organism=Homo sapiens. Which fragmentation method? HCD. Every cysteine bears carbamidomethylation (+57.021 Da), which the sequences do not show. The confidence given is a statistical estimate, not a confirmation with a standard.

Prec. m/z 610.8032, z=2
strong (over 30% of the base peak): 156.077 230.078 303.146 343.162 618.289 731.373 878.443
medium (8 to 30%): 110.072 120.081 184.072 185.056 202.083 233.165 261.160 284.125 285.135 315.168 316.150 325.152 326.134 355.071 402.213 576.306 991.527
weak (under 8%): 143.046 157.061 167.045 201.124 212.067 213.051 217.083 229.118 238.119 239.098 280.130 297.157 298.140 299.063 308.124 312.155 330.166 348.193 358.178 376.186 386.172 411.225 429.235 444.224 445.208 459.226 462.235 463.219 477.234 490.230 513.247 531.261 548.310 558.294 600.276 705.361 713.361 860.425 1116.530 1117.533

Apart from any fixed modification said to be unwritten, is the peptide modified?
Modifications to report: none.

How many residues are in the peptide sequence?
The peptide is 10 residues long.

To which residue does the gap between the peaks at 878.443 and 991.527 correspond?
A residue mass of 113.084, that of leucine or isoleucine (L/I), matches the observed gap of 113.084.

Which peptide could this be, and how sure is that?
1) NDLFLSEVFH | 0.99

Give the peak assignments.
110.07 immonium H
120.08 immonium F
156.08 y1
201.12 internal LS
202.08 a2
212.07 b2-H2O
213.05 b2-NH3
217.08 internal SE
229.12 internal DL
230.08 b2
233.17 internal LF-CO
261.16 internal LF
285.14 y2-H2O
298.14 internal SEV-H2O
303.15 y2
312.16 internal LSE-H2O
315.17 a3
316.15 internal SEV
325.15 b3-H2O
326.13 b3-NH3
330.17 internal LSE
343.16 b3
348.19 internal FLS
376.19 internal DLF
402.21 y3
429.24 internal LSEV
462.24 a4
463.22 internal SEVF
477.23 internal FLSE
490.23 b4
513.25 y4-H2O
531.26 y4
600.28 y5-H2O
618.29 y5
713.36 y6-H2O
731.37 y6
860.43 y7-H2O
878.44 y7
991.53 y8

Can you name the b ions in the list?
b2, b3 and b4.

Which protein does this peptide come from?
Plasminogen activator inhibitor 2 (SERPINB2, P05120), residues 347 to 356.

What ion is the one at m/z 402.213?
At m/z 402.213: y3, corresponding to the last 3 residues (VFH), charge 1+.